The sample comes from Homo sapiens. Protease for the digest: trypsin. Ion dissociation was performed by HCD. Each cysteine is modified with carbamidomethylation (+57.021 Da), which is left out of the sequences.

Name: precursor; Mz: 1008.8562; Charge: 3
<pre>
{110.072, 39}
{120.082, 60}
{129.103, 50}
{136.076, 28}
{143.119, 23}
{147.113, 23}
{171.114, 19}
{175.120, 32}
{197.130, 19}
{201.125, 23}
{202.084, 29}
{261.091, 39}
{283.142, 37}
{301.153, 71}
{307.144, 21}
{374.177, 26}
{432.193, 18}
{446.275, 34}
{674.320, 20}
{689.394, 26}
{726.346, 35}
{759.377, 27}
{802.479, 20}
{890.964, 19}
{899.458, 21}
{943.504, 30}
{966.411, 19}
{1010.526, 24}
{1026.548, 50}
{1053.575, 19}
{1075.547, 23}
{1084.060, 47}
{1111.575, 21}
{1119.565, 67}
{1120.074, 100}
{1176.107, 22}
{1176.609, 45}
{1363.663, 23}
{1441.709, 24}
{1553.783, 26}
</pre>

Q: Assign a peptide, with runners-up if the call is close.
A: NSVMELIAN(+0.98)GTLNILEEENHIKDALSR, probability 99%

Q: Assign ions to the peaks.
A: imm H (110.072) | y1 (175.120) | internal-LS (201.125) | b2 (202.084) | internal-ME (261.091) | b3-H2O (283.142) | b3 (301.153) | internal-MEL (374.177) | b4 (432.193) | y4 (446.275) | b6 (674.320) | y6 (689.394) | y7 (802.479) | y15^2 (890.964) | y18^2 (1026.548) | y9 (1053.575) | y19-NH3^2 (1075.547) | y19^2 (1084.060) | y20^2 (1119.565) | y20^2 M+1 (1120.074) | y21^2 (1176.107) | y21^2 M+1 (1176.609) | y13 (1553.783)

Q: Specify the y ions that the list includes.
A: y1, y4, y6, y7, y9, y13, y15, y18, y19, y20 and y21.